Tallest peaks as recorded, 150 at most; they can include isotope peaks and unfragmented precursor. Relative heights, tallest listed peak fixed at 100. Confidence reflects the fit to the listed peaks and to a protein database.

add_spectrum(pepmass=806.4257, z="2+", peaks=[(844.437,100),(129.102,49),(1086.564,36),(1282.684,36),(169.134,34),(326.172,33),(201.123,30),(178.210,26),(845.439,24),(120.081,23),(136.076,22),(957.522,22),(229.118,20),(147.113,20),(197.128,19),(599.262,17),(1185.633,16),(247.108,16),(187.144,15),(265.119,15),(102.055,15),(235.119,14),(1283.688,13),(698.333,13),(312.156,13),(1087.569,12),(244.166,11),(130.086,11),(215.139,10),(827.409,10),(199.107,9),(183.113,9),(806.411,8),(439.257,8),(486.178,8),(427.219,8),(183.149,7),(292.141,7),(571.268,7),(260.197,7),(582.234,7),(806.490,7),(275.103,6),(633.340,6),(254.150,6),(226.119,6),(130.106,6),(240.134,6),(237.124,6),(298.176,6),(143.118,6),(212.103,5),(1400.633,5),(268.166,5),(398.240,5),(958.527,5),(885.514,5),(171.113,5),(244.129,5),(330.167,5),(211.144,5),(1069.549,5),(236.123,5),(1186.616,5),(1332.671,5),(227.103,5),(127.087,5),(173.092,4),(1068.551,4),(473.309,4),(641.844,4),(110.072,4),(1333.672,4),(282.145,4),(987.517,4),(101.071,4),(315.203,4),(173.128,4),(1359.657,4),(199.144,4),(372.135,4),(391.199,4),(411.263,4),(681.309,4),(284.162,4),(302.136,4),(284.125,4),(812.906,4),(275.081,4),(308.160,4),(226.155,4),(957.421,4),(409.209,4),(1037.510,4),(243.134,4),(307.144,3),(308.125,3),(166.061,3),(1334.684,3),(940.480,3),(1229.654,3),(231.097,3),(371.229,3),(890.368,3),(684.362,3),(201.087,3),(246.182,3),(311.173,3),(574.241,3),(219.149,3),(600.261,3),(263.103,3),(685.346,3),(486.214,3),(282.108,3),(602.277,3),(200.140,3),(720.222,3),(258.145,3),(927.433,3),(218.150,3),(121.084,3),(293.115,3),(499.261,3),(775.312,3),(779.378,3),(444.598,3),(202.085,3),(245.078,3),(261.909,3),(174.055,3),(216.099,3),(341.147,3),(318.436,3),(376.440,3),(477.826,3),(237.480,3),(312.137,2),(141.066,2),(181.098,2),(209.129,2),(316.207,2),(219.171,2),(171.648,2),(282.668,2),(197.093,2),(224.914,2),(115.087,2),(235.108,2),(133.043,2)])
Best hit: no peptide assigned
Neutral mass: 1610.837 Da

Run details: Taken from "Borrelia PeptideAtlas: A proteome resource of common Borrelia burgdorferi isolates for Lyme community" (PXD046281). The sample was sourced from Borreliella burgdorferi. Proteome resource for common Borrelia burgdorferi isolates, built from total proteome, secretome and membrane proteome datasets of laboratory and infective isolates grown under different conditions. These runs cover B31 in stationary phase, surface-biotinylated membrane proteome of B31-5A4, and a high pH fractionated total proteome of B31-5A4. Sample details: run type: fraction series; strain: B31-5A4; extract: total proteome, high pH reversed-phase fractionation; fraction: fraction 14.